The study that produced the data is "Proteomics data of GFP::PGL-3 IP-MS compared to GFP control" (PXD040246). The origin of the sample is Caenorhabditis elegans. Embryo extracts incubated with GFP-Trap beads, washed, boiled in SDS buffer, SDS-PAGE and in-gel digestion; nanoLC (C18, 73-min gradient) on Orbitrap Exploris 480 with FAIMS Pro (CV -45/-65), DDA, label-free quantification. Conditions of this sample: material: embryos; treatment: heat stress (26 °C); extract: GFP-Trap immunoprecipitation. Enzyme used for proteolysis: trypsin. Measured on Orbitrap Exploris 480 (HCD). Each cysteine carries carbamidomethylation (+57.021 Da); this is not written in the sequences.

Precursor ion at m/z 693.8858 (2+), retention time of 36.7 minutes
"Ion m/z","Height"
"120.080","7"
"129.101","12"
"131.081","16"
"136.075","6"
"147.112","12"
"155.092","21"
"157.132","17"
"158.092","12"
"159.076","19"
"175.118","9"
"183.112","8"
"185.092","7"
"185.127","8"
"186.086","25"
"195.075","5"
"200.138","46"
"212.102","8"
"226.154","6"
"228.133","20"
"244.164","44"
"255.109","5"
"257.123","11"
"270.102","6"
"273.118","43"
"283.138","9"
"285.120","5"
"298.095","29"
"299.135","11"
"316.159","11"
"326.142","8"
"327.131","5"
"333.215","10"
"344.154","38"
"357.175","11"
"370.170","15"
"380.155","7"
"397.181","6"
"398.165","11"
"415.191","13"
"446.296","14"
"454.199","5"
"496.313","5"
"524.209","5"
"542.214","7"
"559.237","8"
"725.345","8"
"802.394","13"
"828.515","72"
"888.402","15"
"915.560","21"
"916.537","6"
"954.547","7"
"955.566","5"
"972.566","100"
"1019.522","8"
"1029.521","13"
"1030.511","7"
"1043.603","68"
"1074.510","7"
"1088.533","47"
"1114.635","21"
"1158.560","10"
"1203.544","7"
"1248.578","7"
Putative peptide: SANAAGSPATILSVK
Est. probability: 99%
Mods: none
From protein: C6 domain-containing protein (C14A4.9, Q17956)
Residues: 95-109
Taxon: Caenorhabditis elegans
Precursor neutral mass: 1385.757 Da
Ions assigned: {"y1-H2O": 129.101, "a2": 131.081, "y1": 147.112, "int(AN-CO)": 158.092, "b2": 159.076, "int(SP)": 185.092, "int(AN)": 186.086, "b3-H2O": 255.109, "int(ANA)": 257.123, "b3": 273.118, "a4": 316.159, "b4-H2O": 326.142, "b4-NH3": 327.131, "y3": 333.215, "b4": 344.154, "int(SPAT)": 357.175, "b5-H2O": 397.181, "b5-NH3": 398.165, "b5": 415.191, "y4": 446.296, "b6-H2O": 454.199, "int(PATIL)": 496.313, "b7-NH3": 542.214, "y8": 828.515, "y10-H2O": 954.547, "y10": 972.566, "y11": 1043.603, "y12": 1114.635}